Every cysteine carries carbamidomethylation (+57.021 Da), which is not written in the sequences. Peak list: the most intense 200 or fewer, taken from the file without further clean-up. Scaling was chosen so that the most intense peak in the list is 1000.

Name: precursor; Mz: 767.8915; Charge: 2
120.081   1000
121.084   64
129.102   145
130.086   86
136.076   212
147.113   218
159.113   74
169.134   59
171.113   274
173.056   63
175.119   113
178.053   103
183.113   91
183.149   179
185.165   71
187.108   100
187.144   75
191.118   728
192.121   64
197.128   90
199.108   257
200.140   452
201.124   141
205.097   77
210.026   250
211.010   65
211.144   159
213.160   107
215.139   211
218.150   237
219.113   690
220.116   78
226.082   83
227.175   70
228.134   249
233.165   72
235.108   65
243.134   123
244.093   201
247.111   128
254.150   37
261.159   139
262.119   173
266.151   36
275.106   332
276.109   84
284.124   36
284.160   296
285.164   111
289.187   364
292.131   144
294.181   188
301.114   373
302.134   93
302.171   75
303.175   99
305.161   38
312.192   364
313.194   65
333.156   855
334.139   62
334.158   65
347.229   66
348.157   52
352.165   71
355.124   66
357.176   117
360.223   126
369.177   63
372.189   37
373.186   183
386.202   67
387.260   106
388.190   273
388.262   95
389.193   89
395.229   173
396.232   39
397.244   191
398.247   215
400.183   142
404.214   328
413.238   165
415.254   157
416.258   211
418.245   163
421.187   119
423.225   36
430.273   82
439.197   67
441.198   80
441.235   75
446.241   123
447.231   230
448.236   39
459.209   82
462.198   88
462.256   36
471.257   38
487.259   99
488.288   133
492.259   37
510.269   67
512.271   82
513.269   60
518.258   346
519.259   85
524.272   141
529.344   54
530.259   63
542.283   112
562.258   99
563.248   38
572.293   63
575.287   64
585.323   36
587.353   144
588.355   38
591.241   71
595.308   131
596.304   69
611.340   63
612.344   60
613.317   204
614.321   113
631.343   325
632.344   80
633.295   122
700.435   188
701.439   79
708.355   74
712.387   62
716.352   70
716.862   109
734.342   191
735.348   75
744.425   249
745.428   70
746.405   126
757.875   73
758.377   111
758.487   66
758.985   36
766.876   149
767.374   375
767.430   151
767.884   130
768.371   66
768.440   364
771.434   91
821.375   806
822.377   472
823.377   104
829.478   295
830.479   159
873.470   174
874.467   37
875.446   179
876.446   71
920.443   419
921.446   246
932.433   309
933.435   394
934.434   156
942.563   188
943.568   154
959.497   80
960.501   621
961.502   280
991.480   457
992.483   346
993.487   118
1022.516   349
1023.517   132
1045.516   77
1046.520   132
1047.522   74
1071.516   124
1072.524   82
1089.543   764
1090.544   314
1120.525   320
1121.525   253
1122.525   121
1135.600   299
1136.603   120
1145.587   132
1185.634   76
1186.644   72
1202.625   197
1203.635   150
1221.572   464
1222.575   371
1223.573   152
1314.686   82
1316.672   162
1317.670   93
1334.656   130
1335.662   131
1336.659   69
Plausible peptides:
1) GDQVLFEGNIDSLK	highly likely, 90%
Calculated monoisotopic mass: 1533.7675 Da | Precursor error: +0.6 ppm | Explained intensity: 11% | Protein match: Translation initiation factor IF-2 (infB, P72689) | Residues: 943-956 | Organism: Synechocystis sp. | Measured neutral mass: 1533.768 Da
Peaks accounted for: 120.08 F immonium, 301.11 b3, 1022.52 y9, 1135.60 y10, 147.11 y1, 875.45 y8, 129.10 y1-H2O, 400.18 b4, 1023.52 y9 M+1, 746.41 y7, 1136.60 y10 M+1, 130.09 y1-NH3, 876.45 y8 M+1, 347.23 y3, 121.08 F immonium M+1, 173.06 b2, 372.19 a4, 462.26 y4
Probably co-isolated: AFNIESEIINNAAK/2 at m/z 767.40, with 218.15 y2, 219.11 b2, 289.19 y3, 333.16 b3, 446.24 b4, 575.29 b5

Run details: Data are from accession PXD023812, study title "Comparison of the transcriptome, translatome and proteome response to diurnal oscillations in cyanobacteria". Species sampled: Synechocystis sp. PCC 6803 substr. GT-I. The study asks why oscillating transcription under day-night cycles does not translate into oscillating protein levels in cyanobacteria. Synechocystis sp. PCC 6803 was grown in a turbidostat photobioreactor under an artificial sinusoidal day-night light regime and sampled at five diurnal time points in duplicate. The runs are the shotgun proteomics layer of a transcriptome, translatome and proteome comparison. The sample: strain: PCC 6803 substrain GT-I; material: cells; medium: BG-11; setting: turbidostat photobioreactor, artificial day-night light regime, 7% CO2. Protease: trypsin. Instrument: Q Exactive HF (fragmentation by HCD).